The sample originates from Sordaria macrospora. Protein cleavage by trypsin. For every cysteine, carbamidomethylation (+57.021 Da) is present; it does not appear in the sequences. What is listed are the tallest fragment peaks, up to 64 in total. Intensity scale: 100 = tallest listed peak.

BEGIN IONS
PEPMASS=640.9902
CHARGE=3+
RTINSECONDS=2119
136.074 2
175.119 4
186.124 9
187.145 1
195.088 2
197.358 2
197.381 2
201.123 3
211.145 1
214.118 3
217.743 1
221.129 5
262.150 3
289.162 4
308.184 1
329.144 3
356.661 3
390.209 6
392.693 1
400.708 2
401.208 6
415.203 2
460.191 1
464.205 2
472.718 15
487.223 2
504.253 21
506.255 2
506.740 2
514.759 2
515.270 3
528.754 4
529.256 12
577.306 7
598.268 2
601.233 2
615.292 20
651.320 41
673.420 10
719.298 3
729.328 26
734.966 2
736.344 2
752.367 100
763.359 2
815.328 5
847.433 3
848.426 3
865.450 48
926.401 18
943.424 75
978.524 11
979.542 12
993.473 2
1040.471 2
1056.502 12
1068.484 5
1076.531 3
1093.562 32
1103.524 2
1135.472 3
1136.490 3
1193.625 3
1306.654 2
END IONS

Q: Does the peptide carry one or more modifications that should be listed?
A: No modifications to list.

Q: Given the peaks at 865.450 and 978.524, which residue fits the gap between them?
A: That is a gap of 113.074, so it matches leucine or isoleucine (L/I) (residue mass 113.084).

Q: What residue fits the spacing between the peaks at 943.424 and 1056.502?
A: Taking the difference yields 113.078, in agreement with leucine or isoleucine (L/I), residue mass 113.084.

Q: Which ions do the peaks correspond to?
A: 175.119 y1, 262.150 y2, 390.209 y3, 504.253 y4, 651.320 y5, 752.367 y6, 865.450 y7, 978.524 y8, 1093.562 y9, 1306.654 y11, 615.292 b5, 729.328 b6, 943.424 b8, 1056.502 b9, 528.754 b9++, 487.223 y4-NH3, 847.433 y7-H2O, 848.426 y7-NH3, 1076.531 y9-NH3, 598.268 b5-NH3, 356.661 b6-NH3++, 926.401 b8-NH3, 186.124 int. NV-CO, 195.088 int. GH, 214.118 int. NV, 329.144 int. NVD, 136.074 imm(Y)

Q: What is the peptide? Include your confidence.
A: KYEGHNVDILTFNQSR (confidence 99%)

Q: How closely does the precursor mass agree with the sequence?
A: The error is -0.1 ppm relative to the theoretical m/z of 640.9903.

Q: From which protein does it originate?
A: UTP--glucose-1-phosphate uridylyltransferase (SMACR_04810, A0A8S8ZWD4), residues 193 to 208.

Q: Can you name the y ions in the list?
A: y1, y2, y3, y4, y5, y6, y7, y8, y9 and y11.